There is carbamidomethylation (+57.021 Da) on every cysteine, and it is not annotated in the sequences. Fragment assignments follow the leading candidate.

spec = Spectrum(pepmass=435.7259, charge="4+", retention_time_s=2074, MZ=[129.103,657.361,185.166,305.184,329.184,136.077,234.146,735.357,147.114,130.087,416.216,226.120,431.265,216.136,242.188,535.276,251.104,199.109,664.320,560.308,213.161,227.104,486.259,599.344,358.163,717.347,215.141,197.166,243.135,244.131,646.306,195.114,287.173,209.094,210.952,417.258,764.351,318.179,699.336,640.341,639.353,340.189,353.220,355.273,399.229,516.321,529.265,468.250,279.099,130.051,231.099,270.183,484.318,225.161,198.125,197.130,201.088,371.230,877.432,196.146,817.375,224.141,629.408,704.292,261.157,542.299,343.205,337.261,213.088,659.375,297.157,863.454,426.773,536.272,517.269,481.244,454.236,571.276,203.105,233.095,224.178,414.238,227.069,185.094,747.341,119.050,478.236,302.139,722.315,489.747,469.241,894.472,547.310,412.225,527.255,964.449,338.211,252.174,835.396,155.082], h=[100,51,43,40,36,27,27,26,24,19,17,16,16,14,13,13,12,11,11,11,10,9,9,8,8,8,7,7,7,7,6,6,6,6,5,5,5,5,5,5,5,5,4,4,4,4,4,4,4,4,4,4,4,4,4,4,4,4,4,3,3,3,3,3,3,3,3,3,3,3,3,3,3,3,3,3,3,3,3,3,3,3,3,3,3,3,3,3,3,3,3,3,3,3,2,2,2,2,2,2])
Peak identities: y1 +K = 147.114 | y2 +S = 234.146 | y3 +A = 305.184 | y5 +TE = 535.276 | y6 +E = 664.320 | y7 +A = 735.357 | y8 +K = 863.454 | y9(2+) +D = 489.747 | y10(2+) +Y = 571.276 | b2 +LK = 242.188 | b3 +L = 355.273 | b4 +E = 484.318 | b5 +D = 599.344 | b7 +YD = 877.432 | y1-H2O = 129.103 | y1-NH3 = 130.087 | y2-H2O = 216.136 | y3-H2O = 287.173 | y4-H2O = 416.216 | y5-H2O = 517.269 | y6-H2O = 646.306 | y7-H2O = 717.347 | b2-H2O = 224.178 | b2-NH3 = 225.161 | b3-H2O = 337.261 | int(AET) = 302.139 | int(KAE) = 329.184 | int(KLE-H2O) = 353.220 | int(LED) = 358.163 | int(KLE) = 371.230 | int(YDKA) = 478.236 | int(KLED) = 486.259 | imm(Y) = 136.077
Shortlist:
#1 LKLEDYDKAETEASK, probability 0.99
PTMs: none; Elemental formula: C75H122N18O29; Calculated monoisotopic mass: 1738.8625 Da; Precursor mass error: +6.9 ppm; Intensity explained: 54%; Source protein: Protein unc-45 homolog A (UNC45A, Q9H3U1); Location: 69-83; Organism: Homo sapiens; Precursor neutral mass: 1738.874 Da

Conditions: Taxonomy: Homo sapiens. Fragmentation | HCD.